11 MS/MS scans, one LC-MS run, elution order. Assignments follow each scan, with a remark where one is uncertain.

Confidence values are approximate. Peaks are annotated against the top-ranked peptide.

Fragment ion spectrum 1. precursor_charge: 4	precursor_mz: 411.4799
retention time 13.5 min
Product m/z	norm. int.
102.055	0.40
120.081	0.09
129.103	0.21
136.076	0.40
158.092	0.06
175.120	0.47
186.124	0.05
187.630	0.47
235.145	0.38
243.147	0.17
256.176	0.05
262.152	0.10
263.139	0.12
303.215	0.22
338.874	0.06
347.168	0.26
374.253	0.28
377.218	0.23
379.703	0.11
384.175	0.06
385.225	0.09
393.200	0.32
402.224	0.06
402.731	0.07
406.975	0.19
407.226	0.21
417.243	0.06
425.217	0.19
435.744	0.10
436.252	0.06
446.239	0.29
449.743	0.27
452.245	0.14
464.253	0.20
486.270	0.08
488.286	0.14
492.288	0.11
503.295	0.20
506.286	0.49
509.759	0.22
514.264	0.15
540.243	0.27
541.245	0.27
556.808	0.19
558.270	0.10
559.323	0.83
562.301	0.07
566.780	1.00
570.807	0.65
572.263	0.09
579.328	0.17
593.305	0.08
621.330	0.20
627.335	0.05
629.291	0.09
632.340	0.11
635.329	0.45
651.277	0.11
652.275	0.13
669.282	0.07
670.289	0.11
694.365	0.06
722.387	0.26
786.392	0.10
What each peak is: 175.12 is y1 +R | 303.22 is y2 +K | 374.25 is y3 +A | 187.63 is y3++ | 503.30 is y4 +E | 632.34 is y5 +E | 338.87 is y8+++ +RIL | 377.22 is y9+++ +D | 694.37 is y11++ +EE | 256.18 is b2 +RV | 385.23 is b3 +E | 514.26 is b4 +E | 629.29 is b5 +D | 393.20 is b6++ +R | 449.74 is b7++ +I | 506.29 is b8++ +L | 570.81 is b9++ +E | 635.33 is b10++ +E | 158.09 is y1-NH3 | 486.27 is y4-NH3 | 243.15 is y4-H2O++ | 556.81 is y9-NH3++ | 621.33 is y10-NH3++ | 120.08 is b2-NH3++ | 406.98 is precursor-H2O++++ | 407.23 is precursor-NH3++++ | 102.06 is imm. E
Plausible peptides:
1. RVEEDRILEEAKR: high, 99%
Formula: C68H119N23O24
Another precursor seems to contribute: KFTSPEDYSR, charge 3, m/z 410.53; its peaks: 262.15 is y2 | 425.22 is y3 | 464.25 is b4 | 540.24 is y4 | 669.28 is y5

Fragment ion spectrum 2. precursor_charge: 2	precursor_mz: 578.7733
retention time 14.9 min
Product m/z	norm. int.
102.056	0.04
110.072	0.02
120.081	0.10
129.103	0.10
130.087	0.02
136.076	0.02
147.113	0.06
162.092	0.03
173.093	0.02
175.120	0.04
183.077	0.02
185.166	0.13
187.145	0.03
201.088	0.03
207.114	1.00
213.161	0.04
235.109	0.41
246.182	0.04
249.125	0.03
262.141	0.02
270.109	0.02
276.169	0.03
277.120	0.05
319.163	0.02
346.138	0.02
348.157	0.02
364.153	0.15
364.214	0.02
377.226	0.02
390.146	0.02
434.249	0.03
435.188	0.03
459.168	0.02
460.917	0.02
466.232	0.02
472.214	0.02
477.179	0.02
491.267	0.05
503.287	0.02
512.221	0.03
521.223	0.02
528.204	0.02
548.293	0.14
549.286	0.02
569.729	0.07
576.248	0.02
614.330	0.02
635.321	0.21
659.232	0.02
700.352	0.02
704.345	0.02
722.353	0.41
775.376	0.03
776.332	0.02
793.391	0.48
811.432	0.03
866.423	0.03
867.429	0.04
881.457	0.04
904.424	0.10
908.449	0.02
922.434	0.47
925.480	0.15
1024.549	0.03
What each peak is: 147.11 is y1 +K | 246.18 is y2 +V | 377.23 is y3 +M | 434.25 is y4 +G | 491.27 is y5 +G | 548.29 is y6 +G | 635.32 is y7 +S | 722.35 is y8 +S | 793.39 is y9 +A | 922.43 is y10 +E | 235.11 is b2 +SF | 364.15 is b3 +E | 435.19 is b4 +A | 129.10 is y1-H2O | 130.09 is y1-NH3 | 704.35 is y8-H2O | 775.38 is y9-H2O | 904.42 is y10-H2O | 346.14 is b3-H2O | 207.11 is a2 | 173.09 is EA-CO internal | 183.08 is EA-H2O internal | 201.09 is EA internal | 249.13 is FE-CO internal | 277.12 is FE internal | 348.16 is FEA internal | 102.06 is imm. E | 120.08 is imm. F
Plausible peptides:
1. SFEASSGGGMVK: high, 99%
Formula: C48H77N13O18S

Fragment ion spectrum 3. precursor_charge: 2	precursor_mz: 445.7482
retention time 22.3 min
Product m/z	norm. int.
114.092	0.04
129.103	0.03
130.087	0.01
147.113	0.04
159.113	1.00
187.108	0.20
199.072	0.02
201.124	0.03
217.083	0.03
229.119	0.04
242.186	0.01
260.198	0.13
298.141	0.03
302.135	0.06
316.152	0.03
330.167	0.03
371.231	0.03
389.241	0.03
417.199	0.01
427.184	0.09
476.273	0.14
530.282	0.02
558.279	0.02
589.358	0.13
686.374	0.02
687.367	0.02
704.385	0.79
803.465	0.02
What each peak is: 147.11 is y1 +K | 260.20 is y2 +L | 389.24 is y3 +E | 476.27 is y4 +S | 589.36 is y5 +L | 704.39 is y6 +D | 187.11 is b2 +SV | 302.14 is b3 +D | 129.10 is y1-H2O | 130.09 is y1-NH3 | 242.19 is y2-H2O | 371.23 is y3-H2O | 686.37 is y6-H2O | 159.11 is a2 | 199.07 is SE-H2O internal | 201.12 is LS internal | 217.08 is SE internal | 229.12 is DL internal | 298.14 is DLS-H2O internal | 316.15 is DLS internal | 330.17 is LSE internal
Plausible peptides:
1. SVDLSELK: high, 99%
Formula: C38H67N9O15

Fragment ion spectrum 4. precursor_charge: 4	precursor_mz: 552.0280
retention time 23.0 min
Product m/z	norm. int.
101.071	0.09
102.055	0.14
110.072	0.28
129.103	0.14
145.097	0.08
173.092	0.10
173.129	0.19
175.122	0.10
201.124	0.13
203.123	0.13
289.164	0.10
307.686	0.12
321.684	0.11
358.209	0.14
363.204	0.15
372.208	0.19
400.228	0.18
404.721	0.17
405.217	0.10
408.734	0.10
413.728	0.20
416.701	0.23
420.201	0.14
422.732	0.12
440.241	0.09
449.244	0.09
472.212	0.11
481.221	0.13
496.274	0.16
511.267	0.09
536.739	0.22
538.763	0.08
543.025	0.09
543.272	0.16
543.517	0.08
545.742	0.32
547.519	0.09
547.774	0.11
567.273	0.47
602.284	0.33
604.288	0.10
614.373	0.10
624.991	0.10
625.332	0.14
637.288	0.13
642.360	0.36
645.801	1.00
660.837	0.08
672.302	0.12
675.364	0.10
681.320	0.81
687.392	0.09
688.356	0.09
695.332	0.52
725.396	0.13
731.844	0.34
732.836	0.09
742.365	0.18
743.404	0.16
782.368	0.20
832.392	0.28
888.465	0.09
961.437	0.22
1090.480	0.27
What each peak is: 175.12 is y1 +R | 289.16 is y2 +N | 420.20 is y3 +M | 567.27 is y4 +F | 695.33 is y5 +Q | 832.39 is y6 +H | 416.70 is y6++ | 961.44 is y7 +E | 481.22 is y7++ | 1090.48 is y8 +E | 545.74 is y8++ | 602.28 is y9++ +I | 645.80 is y10++ +S | 681.32 is y11++ +A | 731.84 is y12++ +T | 782.37 is y13++ +T | 400.23 is b3 +KRD | 642.36 is b5 +LE | 321.68 is b5++ | 743.40 is b6 +T | 372.21 is b6++ | 422.73 is b7++ +T | 472.21 is y7-H2O++ | 536.74 is y8-H2O++ | 637.29 is y10-NH3++ | 625.33 is b5-NH3 | 725.40 is b6-H2O | 363.20 is b6-H2O++ | 413.73 is b7-H2O++ | 449.24 is b8-H2O++ | 547.52 is precursor-H2O++++ | 547.77 is precursor-NH3++++ | 145.10 is TA-CO internal | 173.09 is TA internal | 173.13 is SI-CO internal | 201.12 is SI internal | 101.07 is imm. Q | 102.06 is imm. E | 110.07 is imm. H
Plausible peptides:
1. KRDLETTASIEEHQFMNR: high, 99%
Formula: C92H149N29O32S

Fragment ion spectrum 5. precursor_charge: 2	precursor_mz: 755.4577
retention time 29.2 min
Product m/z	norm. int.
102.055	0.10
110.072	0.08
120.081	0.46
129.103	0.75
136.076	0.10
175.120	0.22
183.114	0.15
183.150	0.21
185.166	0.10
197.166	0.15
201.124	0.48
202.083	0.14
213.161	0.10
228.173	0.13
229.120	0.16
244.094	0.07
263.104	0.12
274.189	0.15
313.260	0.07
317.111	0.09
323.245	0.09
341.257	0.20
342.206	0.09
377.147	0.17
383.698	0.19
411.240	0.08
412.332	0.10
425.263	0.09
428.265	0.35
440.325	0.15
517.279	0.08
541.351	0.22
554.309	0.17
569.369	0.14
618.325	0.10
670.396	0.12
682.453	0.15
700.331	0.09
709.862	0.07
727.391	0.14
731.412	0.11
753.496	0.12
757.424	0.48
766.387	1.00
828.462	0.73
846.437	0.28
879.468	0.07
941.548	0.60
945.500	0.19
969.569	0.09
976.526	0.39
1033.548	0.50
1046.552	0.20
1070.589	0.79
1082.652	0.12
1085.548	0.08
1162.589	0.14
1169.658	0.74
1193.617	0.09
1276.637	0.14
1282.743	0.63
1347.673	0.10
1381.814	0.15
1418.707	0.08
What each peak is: 175.12 is y1 +R | 274.19 is y2 +V | 428.27 is y4 +PG | 541.35 is y5 +I | 670.40 is y6 +E | 757.42 is y7 +S | 828.46 is y8 +A | 941.55 is y9 +L | 1070.59 is y10 +E | 1169.66 is y11 +V | 1282.74 is y12 +I | 1381.81 is y13 +V | 228.17 is b2 +KV | 341.26 is b3 +I | 440.33 is b4 +V | 569.37 is b5 +E | 682.45 is b6 +L | 753.50 is b7 +A | 969.57 is b9 +SE | 1082.65 is b10 +I | 411.24 is y4-NH3 | 323.25 is b3-H2O | 313.26 is a3 | 412.33 is a4 | 185.17 is VI-CO internal | 213.16 is VI internal | 342.21 is IVE internal | 102.06 is imm. E
Plausible peptides:
1. KVIVELASEIPGVR: high, 99%
Formula: C68H120N18O20
Another precursor seems to contribute: EVFDNLEAANEGPLPDEHLR, charge 3, m/z 755.70; its peaks: 229.12 is b2 | 425.26 is y3 | 554.31 is y4 | 766.39 is y6 | 879.47 is y7 | 976.53 is y8 | 1033.55 is y9 | 1162.59 is y10 | 1276.64 is y11 | 1347.67 is y12 | 1418.71 is y13

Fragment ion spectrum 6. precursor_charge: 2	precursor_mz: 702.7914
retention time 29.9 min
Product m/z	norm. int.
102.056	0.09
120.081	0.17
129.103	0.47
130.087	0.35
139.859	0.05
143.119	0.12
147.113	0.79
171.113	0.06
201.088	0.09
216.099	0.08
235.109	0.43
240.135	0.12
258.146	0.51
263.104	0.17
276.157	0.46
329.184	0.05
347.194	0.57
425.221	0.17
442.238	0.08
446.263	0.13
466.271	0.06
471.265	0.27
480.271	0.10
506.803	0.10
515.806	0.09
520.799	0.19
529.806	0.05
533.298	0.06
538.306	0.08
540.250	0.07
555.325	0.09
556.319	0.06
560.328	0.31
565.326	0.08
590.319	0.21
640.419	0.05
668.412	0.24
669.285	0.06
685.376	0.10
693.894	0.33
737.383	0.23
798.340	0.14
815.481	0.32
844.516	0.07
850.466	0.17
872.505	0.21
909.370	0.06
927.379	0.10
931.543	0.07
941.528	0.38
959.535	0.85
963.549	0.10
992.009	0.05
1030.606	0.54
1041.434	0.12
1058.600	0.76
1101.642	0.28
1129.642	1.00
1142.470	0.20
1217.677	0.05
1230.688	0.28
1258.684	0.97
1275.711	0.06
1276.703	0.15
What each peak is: 147.11 is y1 +K | 425.22 is y3 +FM | 540.25 is y4 +D | 669.29 is y5 +E | 798.34 is y6 +E | 927.38 is y7 +E | 1041.43 is y8 +N | 1142.47 is y9 +T | 263.10 is b2 +DF | 129.10 is y1-H2O | 130.09 is y1-NH3 | 909.37 is y7-H2O | 235.11 is a2 | 102.06 is imm. E | 120.08 is imm. F
Plausible peptides:
1. DFTNEEEDFMK: high, 99%
Formula: C60H85N13O24S
Another precursor seems to contribute: GIDRILFGSVAEK, charge 2, m/z 702.90; its peaks: 171.11 is b2 | 276.16 is y2 | 347.19 is y3 | 446.26 is y4 | 533.30 is y5 | 555.33 is b5 | 590.32 is y6 | 668.41 is b6 | 737.38 is y7 | 815.48 is b7 | 850.47 is y8 | 872.51 is b8 | 959.54 is b9 | 963.55 is y9 | 1058.60 is b10 | 1129.64 is b11 | 1258.68 is b12

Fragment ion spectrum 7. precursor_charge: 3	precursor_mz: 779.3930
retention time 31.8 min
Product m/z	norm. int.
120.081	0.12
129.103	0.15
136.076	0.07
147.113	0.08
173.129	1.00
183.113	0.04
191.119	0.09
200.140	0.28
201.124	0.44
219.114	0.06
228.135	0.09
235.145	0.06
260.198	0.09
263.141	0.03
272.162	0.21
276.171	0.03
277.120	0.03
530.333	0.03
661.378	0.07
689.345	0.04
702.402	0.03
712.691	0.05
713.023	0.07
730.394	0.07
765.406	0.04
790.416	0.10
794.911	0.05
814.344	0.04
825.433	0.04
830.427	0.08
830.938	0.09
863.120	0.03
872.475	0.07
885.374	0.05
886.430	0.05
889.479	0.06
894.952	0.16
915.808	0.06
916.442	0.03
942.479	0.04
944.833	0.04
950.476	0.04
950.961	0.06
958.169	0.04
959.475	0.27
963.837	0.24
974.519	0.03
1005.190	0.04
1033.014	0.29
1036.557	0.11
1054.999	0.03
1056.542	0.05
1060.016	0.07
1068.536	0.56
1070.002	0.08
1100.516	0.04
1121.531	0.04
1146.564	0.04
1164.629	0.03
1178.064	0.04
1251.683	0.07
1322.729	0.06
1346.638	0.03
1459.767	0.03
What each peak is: 147.11 is y1 +K | 260.20 is y2 +I | 530.33 is y5 +NGV | 661.38 is y6 +M | 790.42 is y7 +E | 889.48 is y8 +V | 1036.56 is y9 +F | 1164.63 is y10 +K | 1251.68 is y11 +S | 1322.73 is y12 +A | 1459.77 is y13 +H | 730.39 is y13++ | 794.91 is y14++ +E | 830.43 is y15++ +A | 894.95 is y16++ +E | 959.48 is y17++ +E | 1033.01 is y18++ +F | 1068.54 is y19++ +A | 712.69 is y19+++ | 201.12 is b2 +SI | 272.16 is b3 +A | 129.10 is y1-H2O | 886.43 is y16-NH3++ | 950.48 is y17-H2O++ | 950.96 is y17-NH3++ | 1060.02 is y19-NH3++ | 183.11 is b2-H2O | 173.13 is a2 | 191.12 is AF-CO internal | 219.11 is AF internal | 276.17 is KF internal | 277.12 is FE internal | 120.08 is imm. F | 713.02 is y19+++ isotope
Plausible peptides:
1. SIAFEEAEHASKFVEMNGVIK: high, 99%
Formula: C104H162N26O33S

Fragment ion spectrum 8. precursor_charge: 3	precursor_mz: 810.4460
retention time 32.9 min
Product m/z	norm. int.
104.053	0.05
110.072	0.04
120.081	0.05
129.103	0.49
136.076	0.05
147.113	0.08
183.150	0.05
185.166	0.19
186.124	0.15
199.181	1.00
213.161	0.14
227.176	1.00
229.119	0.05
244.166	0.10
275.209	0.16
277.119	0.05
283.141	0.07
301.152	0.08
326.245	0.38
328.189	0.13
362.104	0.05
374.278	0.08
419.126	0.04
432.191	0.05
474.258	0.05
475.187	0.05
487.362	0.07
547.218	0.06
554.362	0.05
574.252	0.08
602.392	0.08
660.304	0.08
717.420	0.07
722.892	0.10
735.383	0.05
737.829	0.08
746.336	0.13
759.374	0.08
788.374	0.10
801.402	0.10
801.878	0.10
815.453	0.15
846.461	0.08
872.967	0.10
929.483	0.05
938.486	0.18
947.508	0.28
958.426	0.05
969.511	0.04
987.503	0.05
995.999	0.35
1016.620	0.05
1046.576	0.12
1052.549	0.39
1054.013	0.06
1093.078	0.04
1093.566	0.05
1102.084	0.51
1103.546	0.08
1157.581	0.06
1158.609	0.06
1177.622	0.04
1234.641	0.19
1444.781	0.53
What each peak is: 147.11 is y1 +K | 275.21 is y2 +K | 374.28 is y3 +V | 487.36 is y4 +I | 602.39 is y5 +D | 717.42 is y6 +D | 846.46 is y7 +E | 947.51 is y8 +T | 474.26 is y8++ | 1046.58 is y9 +V | 1177.62 is y10 +M | 1234.64 is y11 +G | 1444.78 is y13 +PI | 722.89 is y13++ | 815.45 is y15++ +GK | 872.97 is y16++ +D | 938.49 is y17++ +M | 996.00 is y18++ +D | 1052.55 is y19++ +L | 1102.08 is y20++ +V | 1158.61 is y21++ +I | 227.18 is b2 +LI | 326.25 is b3 +V | 554.36 is b5 +LD | 129.10 is y1-H2O | 1093.08 is y20-H2O++ | 1093.57 is y20-NH3++ | 199.18 is a2 | 185.17 is IV-CO internal | 186.12 is GK internal | 213.16 is IV internal | 229.12 is LD internal | 301.15 is DGK internal | 328.19 is VLD internal | 362.10 is DMD internal | 419.13 is DMDG internal | 432.19 is MDGK internal | 475.19 is LDMD internal | 104.05 is imm. M
Plausible peptides:
1. LIVLDMDGKPIGMVTEDDIVKK: high, 99%
Formula: C107H185N25O34S2

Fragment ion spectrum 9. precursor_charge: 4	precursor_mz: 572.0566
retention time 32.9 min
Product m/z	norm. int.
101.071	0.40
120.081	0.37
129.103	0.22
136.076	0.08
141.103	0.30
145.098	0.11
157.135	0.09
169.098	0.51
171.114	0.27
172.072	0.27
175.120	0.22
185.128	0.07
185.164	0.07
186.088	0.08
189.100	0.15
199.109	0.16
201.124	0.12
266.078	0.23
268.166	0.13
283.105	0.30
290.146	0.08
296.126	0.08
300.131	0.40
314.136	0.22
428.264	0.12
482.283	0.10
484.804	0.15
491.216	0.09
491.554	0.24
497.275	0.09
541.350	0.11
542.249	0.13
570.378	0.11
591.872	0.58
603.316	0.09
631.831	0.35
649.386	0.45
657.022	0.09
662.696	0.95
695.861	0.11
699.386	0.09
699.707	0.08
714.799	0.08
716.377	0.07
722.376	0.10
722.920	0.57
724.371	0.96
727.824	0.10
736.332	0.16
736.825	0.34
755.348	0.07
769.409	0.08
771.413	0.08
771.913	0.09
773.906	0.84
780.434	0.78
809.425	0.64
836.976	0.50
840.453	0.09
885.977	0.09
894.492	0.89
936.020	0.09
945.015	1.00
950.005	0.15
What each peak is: 175.12 is y1 +R | 570.38 is y5 | 428.26 is y7++ +RE | 484.80 is y8++ +L | 541.35 is y9++ +L | 591.87 is y10++ +T | 649.39 is y11++ +D | 722.92 is y12++ +F | 482.28 is y12+++ | 780.43 is y13++ +D | 836.98 is y14++ +L | 894.49 is y15++ +D | 945.02 is y16++ +T | 662.70 is y17+++ +P | 497.28 is y17++++ | 172.07 is b2 +NG | 300.13 is b3 +Q | 885.98 is y15-NH3++ | 283.11 is b3-NH3 | 171.11 is PT-CO internal | 186.09 is GQ internal | 199.11 is PT internal | 296.13 is PTD-H2O internal | 314.14 is PTD internal | 491.22 is DLDF internal | 542.25 is PTDLD internal | 101.07 is imm. Q | 120.08 is imm. F
Plausible peptides:
1. NGQPTDLDFDTLLREPLKGR: high, 99%
Formula: C99H161N29O33

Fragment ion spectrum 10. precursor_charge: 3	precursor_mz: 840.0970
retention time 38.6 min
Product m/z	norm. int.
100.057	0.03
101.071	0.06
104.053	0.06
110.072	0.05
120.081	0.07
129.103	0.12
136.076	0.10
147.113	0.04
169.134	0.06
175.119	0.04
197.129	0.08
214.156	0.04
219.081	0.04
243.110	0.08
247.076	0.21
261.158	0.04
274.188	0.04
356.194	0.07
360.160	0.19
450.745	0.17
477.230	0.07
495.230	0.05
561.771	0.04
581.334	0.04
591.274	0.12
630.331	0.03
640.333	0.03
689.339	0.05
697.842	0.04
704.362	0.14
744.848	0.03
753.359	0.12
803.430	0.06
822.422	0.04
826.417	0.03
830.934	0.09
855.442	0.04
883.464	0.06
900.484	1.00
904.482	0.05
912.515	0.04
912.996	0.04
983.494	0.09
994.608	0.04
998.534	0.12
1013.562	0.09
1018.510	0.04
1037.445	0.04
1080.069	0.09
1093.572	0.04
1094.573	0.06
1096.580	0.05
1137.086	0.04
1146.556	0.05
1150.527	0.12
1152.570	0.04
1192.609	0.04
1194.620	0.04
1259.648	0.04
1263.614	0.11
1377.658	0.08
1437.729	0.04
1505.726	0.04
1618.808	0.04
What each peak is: 147.11 is y1 +K | 261.16 is y2 +N | 477.23 is y4 +SE | 591.27 is y5 +N | 704.36 is y6 +I | 803.43 is y7 +V | 900.48 is y8 +P | 450.75 is y8++ | 1013.56 is y9 +L | 912.52 is y16++ | 998.53 is y18++ +GD | 1080.07 is y19++ +Y | 247.08 is b2 +MD | 360.16 is b3 +L | 1037.45 is b9 | 1150.53 is b10 +I | 1263.61 is b11 +I | 1377.66 is b12 +N | 689.34 is b12++ | 1505.73 is b13 +Q | 753.36 is b13++ | 1618.81 is b14 +L | 129.10 is y1-H2O | 883.46 is y8-NH3 | 744.85 is b13-NH3++ | 219.08 is a2 | 1259.65 is precursor++ | 169.13 is PV-CO internal | 197.13 is PV internal | 243.11 is NQ internal | 356.19 is INQ internal | 640.33 is PVINSE internal | 101.07 is imm. Q | 104.05 is imm. M | 136.08 is imm. Y
Plausible peptides:
1. MDLYGDGREIINQLPVINSENK: high, 99%
Formula: C108H176N30O37S

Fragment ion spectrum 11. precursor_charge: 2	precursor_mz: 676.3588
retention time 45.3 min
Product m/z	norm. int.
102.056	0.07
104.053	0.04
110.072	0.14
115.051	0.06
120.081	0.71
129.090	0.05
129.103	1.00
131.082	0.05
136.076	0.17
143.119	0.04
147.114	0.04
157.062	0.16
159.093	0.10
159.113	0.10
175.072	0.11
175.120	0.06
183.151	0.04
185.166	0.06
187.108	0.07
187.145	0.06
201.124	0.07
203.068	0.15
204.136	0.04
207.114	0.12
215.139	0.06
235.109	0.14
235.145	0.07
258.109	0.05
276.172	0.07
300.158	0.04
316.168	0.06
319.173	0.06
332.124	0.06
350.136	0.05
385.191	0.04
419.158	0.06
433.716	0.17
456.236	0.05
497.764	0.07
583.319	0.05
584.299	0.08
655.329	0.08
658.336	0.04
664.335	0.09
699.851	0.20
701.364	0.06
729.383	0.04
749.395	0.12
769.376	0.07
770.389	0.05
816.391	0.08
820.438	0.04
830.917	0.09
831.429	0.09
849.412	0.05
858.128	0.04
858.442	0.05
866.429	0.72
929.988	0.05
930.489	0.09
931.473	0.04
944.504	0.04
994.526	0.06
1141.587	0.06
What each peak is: 175.12 is y1 +R | 664.34 is y6 | 102.06 is imm. E | 120.08 is imm. F | 136.08 is imm. Y
Plausible peptides:
1. KAYPDLAAAFER: low, 60%
2. something else: low, 40%

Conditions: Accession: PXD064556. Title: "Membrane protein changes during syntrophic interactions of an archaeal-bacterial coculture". Organisms in this study: Nitratidesulfovibrio vulgaris str. Hildenborough and Methanococcus maripaludis S2. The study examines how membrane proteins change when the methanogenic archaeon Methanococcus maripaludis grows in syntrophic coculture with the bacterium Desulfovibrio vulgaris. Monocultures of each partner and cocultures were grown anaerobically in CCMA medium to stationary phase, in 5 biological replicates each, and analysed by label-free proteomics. Conditions of this sample: material: whole cells; medium: CCMA medium, anaerobic, 37 °C; time: stationary phase. Cleavage enzyme: trypsin. Instrument used: Orbitrap Exploris 480. Fragmentation used: HCD.